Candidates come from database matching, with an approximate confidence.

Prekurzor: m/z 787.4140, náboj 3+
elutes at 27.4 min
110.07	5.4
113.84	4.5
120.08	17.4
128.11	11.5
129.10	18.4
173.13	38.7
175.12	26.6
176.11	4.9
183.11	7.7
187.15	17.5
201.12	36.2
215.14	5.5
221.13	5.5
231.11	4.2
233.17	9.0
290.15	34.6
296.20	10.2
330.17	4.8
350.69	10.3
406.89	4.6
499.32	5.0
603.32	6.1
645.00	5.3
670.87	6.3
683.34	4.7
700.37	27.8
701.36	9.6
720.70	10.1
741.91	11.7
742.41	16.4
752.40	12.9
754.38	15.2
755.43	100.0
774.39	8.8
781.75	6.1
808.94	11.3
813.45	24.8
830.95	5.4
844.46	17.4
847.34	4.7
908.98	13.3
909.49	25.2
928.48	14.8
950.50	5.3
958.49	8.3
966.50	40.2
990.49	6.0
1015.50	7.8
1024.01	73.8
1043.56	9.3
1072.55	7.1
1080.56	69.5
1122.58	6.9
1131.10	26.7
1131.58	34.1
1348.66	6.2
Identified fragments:
175.12: y1 +R
290.15: y2 +D
603.32: y5 +VVD
700.37: y6 +P
350.69: y6(2+)
813.45: y7 +L
928.48: y8 +D
670.87: y11(2+) +RQK
752.40: y12(2+) +Y
808.94: y13(2+) +L
844.46: y14(2+) +A
908.98: y15(2+) +E
966.50: y16(2+) +D
1024.01: y17(2+) +D
1080.56: y18(2+) +I
720.70: y18(3+)
201.12: b2 +VT
774.39: b13(2+)
830.95: b14(2+) +L
683.34: y6-17
1015.50: y17-17(2+)
1122.58: y19-17(2+)
183.11: b2-18
296.20: b3-18
173.13: a2
187.15: internal-TI-28
215.14: internal-TI
330.17: internal-TID
909.49: y15(2+) isotope
Hits:
1. VTIDDEALYRQKDLPVVDDR (very strong)
Modifications: none
Elemental formula: C102H166N28O36
Theoretical neutral mass: 2359.2020 Da
Mass error: +7.7 ppm
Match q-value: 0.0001
Protein match: Succinate--CoA ligase [ADP-forming] subunit beta (sucC, A0A1M6BK30)
Residues: 204-223
Precursor neutral mass: 2359.220 Da

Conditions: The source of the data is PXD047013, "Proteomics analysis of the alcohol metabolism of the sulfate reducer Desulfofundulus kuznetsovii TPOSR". The sample is from Desulfofundulus sp. TPOSR. Experimental condition: strain: TPOSR (DSM 110707); genome: GCF_011393055.1; material: cells; treatment: lactate (20 mM) as electron donor; time: mid-exponential phase. Enzymatic digestion was performed using trypsin. Spectra from Orbitrap Exploris 480, fragmentation method HCD.